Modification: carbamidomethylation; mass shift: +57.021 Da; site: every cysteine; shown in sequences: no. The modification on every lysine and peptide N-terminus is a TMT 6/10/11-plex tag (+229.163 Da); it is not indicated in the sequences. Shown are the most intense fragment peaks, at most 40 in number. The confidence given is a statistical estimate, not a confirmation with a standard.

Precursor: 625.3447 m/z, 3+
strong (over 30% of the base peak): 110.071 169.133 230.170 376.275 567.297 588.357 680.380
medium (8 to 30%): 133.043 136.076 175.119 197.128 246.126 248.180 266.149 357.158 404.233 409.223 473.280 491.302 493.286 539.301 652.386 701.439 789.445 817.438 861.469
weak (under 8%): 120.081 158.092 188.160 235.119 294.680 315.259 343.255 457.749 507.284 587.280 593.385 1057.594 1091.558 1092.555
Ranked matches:
  SSYIHPVCLPDK, probability 99%
Elemental formula: C79[13C]8H138N18[15N]2O23S
Intensity explained: 84%
Backbone bonds with an ion: 10 of 11
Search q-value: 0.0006
Source protein: Prothrombin (F2, A0ABI7XSQ2)
Cleavage: one end was not made by the enzyme
Stretches of unproven order: S1-S2
Peaks accounted for:
  110.071 Imm-H
  133.043 Imm-C(cam)
  136.076 Imm-Y
  169.133 int PV-CO
  197.128 int PV
  230.170 intact tag
  235.119 int HP
  294.680 y3 2+
  357.158 int PVC
  376.275 y1
  404.233 b2
  409.223 b5 2+
  457.749 b6 2+
  491.302 y2
  507.284 b7 2+
  539.301 a3
  567.297 b3
  588.357 y3
  652.386 a4
  680.380 b4
  701.439 y4
  789.445 a5
  817.438 b5
  861.469 y5
  1057.594 y7

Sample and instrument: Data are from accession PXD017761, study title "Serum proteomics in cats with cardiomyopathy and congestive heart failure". Organism of origin: Felis catus. The study looks for serum protein biomarkers of feline primary cardiomyopathy with congestive heart failure. Serum from cats with cardiomyopathy and congestive heart failure, cats with asymptomatic cardiomyopathy and healthy cats was compared by TMT-based quantitative proteomics. Each run is a TMT sixplex pool of five samples plus a pooled internal standard. The digestion used trypsin. For these measurements the instrument was Q Exactive.